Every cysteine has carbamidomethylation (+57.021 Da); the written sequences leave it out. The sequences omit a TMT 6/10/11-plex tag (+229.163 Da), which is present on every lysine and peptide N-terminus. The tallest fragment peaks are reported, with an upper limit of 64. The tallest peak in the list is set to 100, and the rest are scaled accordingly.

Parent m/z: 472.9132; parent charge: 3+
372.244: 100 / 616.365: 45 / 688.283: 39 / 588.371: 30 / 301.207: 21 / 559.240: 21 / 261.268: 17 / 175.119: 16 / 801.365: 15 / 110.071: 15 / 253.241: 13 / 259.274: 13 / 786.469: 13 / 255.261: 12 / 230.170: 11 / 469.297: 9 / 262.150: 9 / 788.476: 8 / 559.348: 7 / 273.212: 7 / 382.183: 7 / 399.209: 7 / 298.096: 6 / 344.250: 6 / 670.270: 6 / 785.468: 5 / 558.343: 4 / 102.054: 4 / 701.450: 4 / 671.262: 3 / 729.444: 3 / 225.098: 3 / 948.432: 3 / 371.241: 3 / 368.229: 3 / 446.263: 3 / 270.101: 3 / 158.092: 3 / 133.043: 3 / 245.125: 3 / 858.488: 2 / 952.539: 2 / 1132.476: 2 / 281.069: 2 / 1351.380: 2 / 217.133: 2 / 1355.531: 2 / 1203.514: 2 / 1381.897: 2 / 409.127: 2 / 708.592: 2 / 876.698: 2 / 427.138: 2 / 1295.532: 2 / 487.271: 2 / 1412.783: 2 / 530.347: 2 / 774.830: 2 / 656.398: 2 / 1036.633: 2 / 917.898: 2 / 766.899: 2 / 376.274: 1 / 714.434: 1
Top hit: AAPFIECHSR (99%)
Mods: only the fixed ones
Molecular formula: C59[13C]4H98N17[15N]O17S
Calculated mass: 1415.7183 Da
Share of listed intensity explained: 74%
Cleavages seen: 9 of 9
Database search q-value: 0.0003
From protein: Collagen, type IV, alpha (MGAL_10B012425, A0A8B6CMT7)
Organism: Mytilus galloprovincialis
Stretches of unproven order: none
Fragment annotation: 175.119: y1, 262.150: y2, 399.209: y3, 559.240: y4, 688.283: y5, 801.365: y6, 948.432: y7, 301.207: b1, 372.244: b2, 469.297: b3, 616.365: b4, 729.444: b5, 858.488: b6, 158.092: y1-NH3, 245.125: y2-NH3, 382.183: y3-NH3, 670.270: y5-H2O, 273.212: a1, 344.250: a2, 588.371: a4, 701.450: a5, 225.098: int. HS, 270.101: int. CH-CO, 298.096: int. CH, 409.127: int. ECH-H2O, 427.138: int. ECH, 102.054: imm(E), 110.071: imm(H), 133.043: imm(C(cam)), 230.170: whole tag

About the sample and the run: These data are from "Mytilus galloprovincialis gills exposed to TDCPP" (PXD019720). The sample analysed here came from Mytilus galloprovincialis. The sample: run type: fraction series; material: gills; mixed conditions: control, solvent control (acetone) and TDCPP 10 µg/L at 7 and 28 days; extract: high pH reversed-phase peptide fraction; fraction: fraction 5. The protease used was trypsin. The data come from LTQ Orbitrap Elite.